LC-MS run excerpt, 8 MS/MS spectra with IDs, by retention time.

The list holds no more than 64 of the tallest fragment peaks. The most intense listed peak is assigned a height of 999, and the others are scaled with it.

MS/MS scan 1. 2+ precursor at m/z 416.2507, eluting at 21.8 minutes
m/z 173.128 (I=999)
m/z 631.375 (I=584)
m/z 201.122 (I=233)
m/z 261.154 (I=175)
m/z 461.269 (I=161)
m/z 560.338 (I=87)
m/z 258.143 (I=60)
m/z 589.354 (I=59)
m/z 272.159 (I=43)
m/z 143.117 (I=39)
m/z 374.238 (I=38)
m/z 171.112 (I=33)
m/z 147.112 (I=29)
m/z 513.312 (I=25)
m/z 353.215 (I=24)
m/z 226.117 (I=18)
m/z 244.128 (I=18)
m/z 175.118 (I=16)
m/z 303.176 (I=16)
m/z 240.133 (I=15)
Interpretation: TVAVSLNK, probability 99%
Mods: none | Error: +0.8 ppm | Share of listed intensity explained: 95% | Order not shown by the fragments: T1-V2
Explained peaks: 173.128 -> a2 | 631.375 -> y6 | 201.122 -> b2 | 261.154 -> y2 | 461.269 -> y4 | 560.338 -> y5 | 258.143 -> internal-AVS | 272.159 -> b3 | 143.117 -> internal-VA-CO | 374.238 -> y3 | 171.112 -> internal-VA | 147.112 -> y1 | 353.215 -> b4-H2O | 244.128 -> y2-NH3 | 240.133 -> internal-AVS-H2O

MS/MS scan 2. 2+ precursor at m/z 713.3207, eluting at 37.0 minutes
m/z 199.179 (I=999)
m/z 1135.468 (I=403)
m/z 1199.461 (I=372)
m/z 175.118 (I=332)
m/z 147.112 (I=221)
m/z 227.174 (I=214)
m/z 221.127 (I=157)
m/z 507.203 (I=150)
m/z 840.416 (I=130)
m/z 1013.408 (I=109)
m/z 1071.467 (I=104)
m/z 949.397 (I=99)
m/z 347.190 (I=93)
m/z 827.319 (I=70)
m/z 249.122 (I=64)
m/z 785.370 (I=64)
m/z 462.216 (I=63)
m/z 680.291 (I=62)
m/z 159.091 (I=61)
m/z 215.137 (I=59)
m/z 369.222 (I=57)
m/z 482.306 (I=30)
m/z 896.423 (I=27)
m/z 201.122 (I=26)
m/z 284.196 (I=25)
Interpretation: LIGEWM[+15.9949]M[+15.9949]ADAEK, probability 99%
Mods: oxidation on M6 and oxidation on M7 | Error: -3.3 ppm | Share of listed intensity explained: 74% | Order not shown by the fragments: M7-A8, A10-E11
Explained peaks: 199.179 -> a2 | 1135.468 -> y10-CH4SO | 1199.461 -> y10 | 147.112 -> y1 | 227.174 -> b2 | 507.203 -> y8^2 | 1013.408 -> y8 | 949.397 -> y8-CH4SO | 347.190 -> y3 | 827.319 -> y7 | 462.216 -> y4 | 680.291 -> y6 | 159.091 -> immonium W | 284.196 -> b3

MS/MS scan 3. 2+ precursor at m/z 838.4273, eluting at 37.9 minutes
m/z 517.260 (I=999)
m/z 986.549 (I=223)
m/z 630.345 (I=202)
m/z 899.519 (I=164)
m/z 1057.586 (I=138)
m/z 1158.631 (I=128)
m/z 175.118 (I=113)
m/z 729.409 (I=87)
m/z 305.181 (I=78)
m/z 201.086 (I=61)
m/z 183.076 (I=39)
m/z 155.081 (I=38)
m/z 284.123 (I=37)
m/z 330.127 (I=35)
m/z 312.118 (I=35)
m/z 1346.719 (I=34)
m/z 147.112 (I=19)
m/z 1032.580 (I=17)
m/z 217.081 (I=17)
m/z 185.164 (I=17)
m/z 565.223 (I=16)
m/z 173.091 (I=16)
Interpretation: EAESTTASGLVIPDSAK, probability 99%
Mods: none | Error: +5.3 ppm | Share of listed intensity explained: 91% | Order not shown by the fragments: E1-A2, S4-T5, G9-L10, P13-D14, S15-A16
Explained peaks: 517.260 -> y5 | 986.549 -> y10 | 630.345 -> y6 | 899.519 -> y9 | 1057.586 -> y11 | 1158.631 -> y12 | 729.409 -> y7 | 305.181 -> y3 | 201.086 -> b2 | 183.076 -> b2-H2O | 330.127 -> b3 | 312.118 -> b3-H2O | 1346.719 -> y14 | 147.112 -> y1 | 217.081 -> internal-ES | 173.091 -> a2

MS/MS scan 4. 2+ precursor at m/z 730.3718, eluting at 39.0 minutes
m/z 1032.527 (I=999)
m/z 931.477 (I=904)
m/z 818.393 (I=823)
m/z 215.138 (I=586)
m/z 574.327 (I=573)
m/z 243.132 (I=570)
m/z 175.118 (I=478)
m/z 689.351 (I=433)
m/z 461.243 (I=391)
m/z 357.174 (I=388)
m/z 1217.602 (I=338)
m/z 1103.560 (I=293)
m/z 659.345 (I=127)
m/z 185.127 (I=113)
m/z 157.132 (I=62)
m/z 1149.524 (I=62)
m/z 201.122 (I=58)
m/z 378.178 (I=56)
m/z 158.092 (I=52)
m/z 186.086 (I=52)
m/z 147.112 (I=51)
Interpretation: LENATLEDLGQTR, probability 99%
Mods: none | Error: -1.6 ppm | Share of listed intensity explained: 93% | Order not shown by the fragments: L1-E2, G10-T12
Explained peaks: 1032.527 -> y9 | 931.477 -> y8 | 818.393 -> y7 | 215.138 -> a2 | 574.327 -> y5 | 243.132 -> b2 | 175.118 -> y1 | 689.351 -> y6 | 461.243 -> y4 | 357.174 -> b3 | 1217.602 -> y11 | 1103.560 -> y10 | 158.092 -> y1-NH3 | 186.086 -> internal-NA

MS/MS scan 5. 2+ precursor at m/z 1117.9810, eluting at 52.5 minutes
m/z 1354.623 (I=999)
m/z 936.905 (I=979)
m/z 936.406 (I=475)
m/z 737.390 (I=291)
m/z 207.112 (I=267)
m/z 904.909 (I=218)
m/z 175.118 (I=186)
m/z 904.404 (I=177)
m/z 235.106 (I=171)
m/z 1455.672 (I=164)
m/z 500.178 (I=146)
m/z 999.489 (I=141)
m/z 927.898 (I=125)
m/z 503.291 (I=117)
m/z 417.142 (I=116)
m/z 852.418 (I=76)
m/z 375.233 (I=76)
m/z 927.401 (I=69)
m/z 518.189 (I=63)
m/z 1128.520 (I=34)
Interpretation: AYEPDGM[+15.9949]TPEEFDTFGGTVR, probability 99%
Mods: oxidation on M7 | Error: +0.0 ppm | Share of listed intensity explained: 95% | Order not shown by the fragments: A1-Y2, P4-M7, P9-E10, T14-G17, T18-V19
Explained peaks: 1354.623 -> y12 | 936.905 -> y17^2+i | 936.406 -> y17^2 | 737.390 -> y7 | 207.112 -> a2 | 904.909 -> y17-CH4SO^2+i | 175.118 -> y1 | 904.404 -> y17-CH4SO^2 | 235.106 -> b2 | 1455.672 -> y13 | 999.489 -> y9 | 927.898 -> y17-NH3^2 | 417.142 -> internal-PDGM[+15.9949] | 852.418 -> y8 | 375.233 -> y3 | 927.401 -> y17-H2O^2 | 518.189 -> internal-PDGM[+15.9949]T | 1128.520 -> y10

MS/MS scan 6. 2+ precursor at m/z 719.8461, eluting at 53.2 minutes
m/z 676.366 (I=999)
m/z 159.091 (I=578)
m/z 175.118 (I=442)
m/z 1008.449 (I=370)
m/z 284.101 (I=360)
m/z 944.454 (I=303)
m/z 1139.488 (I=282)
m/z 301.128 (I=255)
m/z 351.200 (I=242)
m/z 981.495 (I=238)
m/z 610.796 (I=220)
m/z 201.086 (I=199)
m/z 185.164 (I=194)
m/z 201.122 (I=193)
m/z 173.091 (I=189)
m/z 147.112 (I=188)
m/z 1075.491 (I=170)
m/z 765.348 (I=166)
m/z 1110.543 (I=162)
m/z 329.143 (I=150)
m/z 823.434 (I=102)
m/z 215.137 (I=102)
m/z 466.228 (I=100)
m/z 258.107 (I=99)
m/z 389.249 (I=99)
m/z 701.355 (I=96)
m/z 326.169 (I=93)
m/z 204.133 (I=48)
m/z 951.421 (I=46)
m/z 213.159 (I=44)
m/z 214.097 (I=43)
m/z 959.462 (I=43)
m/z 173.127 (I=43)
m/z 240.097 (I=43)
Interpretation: AEQEGTFPIDFGK, probability 99%
Mods: none | Error: +0.0 ppm | Share of listed intensity explained: 45% | Order not shown by the fragments: A1-E2, G5-T6, P8-I9
Explained peaks: 676.366 -> y6 | 351.200 -> y3 | 981.495 -> y9 | 610.796 -> y11-H2O^2 | 201.086 -> b2 | 173.091 -> a2 | 147.112 -> y1 | 1110.543 -> y10 | 329.143 -> b3 | 823.434 -> y7 | 466.228 -> y4 | 258.107 -> internal-EQ | 326.169 -> internal-PID | 204.133 -> y2 | 240.097 -> internal-EQ-H2O

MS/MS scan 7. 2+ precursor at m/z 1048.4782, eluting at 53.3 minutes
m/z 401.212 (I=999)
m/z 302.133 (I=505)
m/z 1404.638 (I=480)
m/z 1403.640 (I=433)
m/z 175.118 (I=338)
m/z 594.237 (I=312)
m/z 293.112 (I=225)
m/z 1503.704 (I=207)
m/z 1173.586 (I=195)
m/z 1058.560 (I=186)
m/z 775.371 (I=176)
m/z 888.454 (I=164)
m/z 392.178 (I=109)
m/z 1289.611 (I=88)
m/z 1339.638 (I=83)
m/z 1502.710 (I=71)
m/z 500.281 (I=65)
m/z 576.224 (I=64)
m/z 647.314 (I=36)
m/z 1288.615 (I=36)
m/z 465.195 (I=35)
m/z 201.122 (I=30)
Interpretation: SDVYEVDDDGLLQM[+15.9949]VPER, probability 99%
Mods: oxidation on M14 | Error: +0.1 ppm | Share of listed intensity explained: 93% | Order not shown by the fragments: S1-V3, G10-L11, P16-E17
Explained peaks: 401.212 -> y3 | 302.133 -> b3 | 1404.638 -> y12+i | 1403.640 -> y12 | 175.118 -> y1 | 594.237 -> b5 | 293.112 -> internal-YE | 1173.586 -> y10 | 1058.560 -> y9 | 775.371 -> y6 | 888.454 -> y7 | 392.178 -> internal-VYE | 1339.638 -> y12-CH4SO | 1502.710 -> y13 | 500.281 -> y4 | 576.224 -> b5-H2O | 647.314 -> y5 | 1288.615 -> y11 | 465.195 -> b4

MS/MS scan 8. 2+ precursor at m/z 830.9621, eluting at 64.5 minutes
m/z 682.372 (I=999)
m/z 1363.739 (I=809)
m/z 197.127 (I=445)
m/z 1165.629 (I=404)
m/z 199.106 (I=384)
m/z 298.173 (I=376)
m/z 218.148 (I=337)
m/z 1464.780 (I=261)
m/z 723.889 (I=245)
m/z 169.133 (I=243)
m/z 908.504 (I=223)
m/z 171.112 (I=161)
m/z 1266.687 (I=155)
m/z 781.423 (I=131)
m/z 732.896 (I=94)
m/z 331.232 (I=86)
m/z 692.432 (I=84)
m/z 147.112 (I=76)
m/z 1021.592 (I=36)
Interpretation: VPTPTGSLTDLTFIAK, probability 99%
Mods: none | Error: +0.8 ppm | Share of listed intensity explained: 100% | Order not shown by the fragments: G6-S7, T9-D10, L11-F13
Explained peaks: 682.372 -> y13^2 | 1363.739 -> y13 | 197.127 -> b2 | 1165.629 -> y11 | 199.106 -> internal-PT | 298.173 -> b3 | 218.148 -> y2 | 1464.780 -> y14 | 723.889 -> y14-H2O^2 | 169.133 -> a2 | 908.504 -> y8 | 171.112 -> internal-PT-CO | 1266.687 -> y12 | 781.423 -> y15^2 | 732.896 -> y14^2 | 331.232 -> y3 | 692.432 -> y6 | 147.112 -> y1 | 1021.592 -> y9

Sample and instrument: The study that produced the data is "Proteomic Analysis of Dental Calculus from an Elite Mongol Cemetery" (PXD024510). Dental calculus demineralised and proteins extracted by SP3 modified for calculus, trypsin digestion; nanoLC on C18 HSS T3 column, Q Exactive or Q Exactive HF, data-dependent top-12 HCD. Experimental condition: organism: Homo sapiens; material: dental calculus (archaeological); extract: SP3 protein extraction, trypsin digest. Proteolysis: trypsin.